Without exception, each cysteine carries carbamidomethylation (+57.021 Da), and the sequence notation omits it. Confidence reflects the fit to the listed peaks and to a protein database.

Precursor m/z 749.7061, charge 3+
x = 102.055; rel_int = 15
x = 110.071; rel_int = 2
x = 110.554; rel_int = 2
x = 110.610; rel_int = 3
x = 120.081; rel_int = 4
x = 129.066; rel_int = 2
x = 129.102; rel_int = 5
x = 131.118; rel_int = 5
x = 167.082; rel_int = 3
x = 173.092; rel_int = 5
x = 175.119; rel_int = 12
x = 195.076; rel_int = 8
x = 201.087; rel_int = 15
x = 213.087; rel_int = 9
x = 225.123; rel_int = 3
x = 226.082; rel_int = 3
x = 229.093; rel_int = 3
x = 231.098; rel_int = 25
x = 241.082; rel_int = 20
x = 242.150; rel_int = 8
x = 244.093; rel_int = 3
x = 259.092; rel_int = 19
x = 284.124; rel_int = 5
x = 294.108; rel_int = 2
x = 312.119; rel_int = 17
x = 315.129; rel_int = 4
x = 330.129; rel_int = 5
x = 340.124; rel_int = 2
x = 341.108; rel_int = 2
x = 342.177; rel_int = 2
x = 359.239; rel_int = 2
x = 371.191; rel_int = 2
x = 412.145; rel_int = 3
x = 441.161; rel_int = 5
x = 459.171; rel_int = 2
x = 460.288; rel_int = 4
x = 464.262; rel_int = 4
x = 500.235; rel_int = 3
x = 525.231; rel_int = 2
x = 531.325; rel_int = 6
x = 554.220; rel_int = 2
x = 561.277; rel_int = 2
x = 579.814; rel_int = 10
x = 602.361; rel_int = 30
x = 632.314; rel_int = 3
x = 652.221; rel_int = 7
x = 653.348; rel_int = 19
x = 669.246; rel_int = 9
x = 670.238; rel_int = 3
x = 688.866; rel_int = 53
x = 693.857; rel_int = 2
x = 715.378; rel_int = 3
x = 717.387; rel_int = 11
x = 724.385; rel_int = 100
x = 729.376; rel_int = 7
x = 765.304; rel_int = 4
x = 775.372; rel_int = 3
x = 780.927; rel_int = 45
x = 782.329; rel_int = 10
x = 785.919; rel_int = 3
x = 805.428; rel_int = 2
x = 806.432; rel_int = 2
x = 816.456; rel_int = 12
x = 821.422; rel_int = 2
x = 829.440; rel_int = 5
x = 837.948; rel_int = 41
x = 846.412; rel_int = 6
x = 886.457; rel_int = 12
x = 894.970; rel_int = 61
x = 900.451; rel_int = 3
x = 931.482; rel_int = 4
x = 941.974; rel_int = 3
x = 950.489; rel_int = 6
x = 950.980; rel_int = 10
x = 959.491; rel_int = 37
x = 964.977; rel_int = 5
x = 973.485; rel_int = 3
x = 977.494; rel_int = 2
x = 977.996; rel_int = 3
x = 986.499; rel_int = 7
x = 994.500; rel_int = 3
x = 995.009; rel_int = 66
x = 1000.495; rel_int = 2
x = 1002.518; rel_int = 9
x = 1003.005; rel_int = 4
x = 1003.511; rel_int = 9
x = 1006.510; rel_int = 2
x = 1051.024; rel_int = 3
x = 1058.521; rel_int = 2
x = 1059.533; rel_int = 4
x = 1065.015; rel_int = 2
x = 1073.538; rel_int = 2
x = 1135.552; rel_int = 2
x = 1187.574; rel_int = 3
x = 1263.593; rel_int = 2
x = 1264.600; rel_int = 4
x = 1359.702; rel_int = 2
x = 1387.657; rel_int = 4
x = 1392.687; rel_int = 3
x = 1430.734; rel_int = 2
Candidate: EEAENNLAAFRADVDAATLAR - almost certain, 99%
Precursor error: +1.7 ppm; Bond coverage: 19 of 20; Protein: Desmin (DES, P17661); Location: 202-222; Order not shown by the fragments: L19-A20
Assignments:
102.055 → a1+
120.081 → F immonium
173.092 → internal AT
175.119 → y1+
201.087 → internal EA
226.082 → internal EN-H2O
229.093 → internal NN
231.098 → a2+
241.082 → b2-H2O+
244.093 → internal EN
259.092 → b2+
312.119 → b3-H2O+
315.129 → internal AEN
330.129 → b3+
342.177 → internal NNL
359.239 → y3+
441.161 → b4-H2O+
459.171 → b4+
460.288 → y4+
531.325 → y5+
579.814 → y11++
602.361 → y6+
653.348 → y12++
669.246 → b6-H2O+
688.866 → y13++
715.378 → y14-H2O++
717.387 → y7+
724.385 → y14++
780.927 → y15++
782.329 → b7-H2O+
816.456 → y8+
829.440 → y16-NH3++
837.948 → y16++
886.457 → y17-NH3++
894.970 → y17++
931.482 → y9+
950.489 → y18-H2O++
950.980 → y18-NH3++
959.491 → y18++
986.499 → y19-NH3++
995.009 → y19++
1002.518 → y10+
1051.024 → y20-NH3++
1059.533 → y20++
1359.702 → y13-NH3+
1430.734 → y14-NH3+

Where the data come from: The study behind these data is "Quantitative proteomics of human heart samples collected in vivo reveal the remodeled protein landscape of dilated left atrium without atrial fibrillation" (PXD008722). This sample is of Homo sapiens origin. Sample conditions: material: right atrium biopsy; clinical group: mitral valve regurgitation; fraction: 7. The protease here was trypsin. Recorded with HCD fragmentation (instrument: Q Exactive).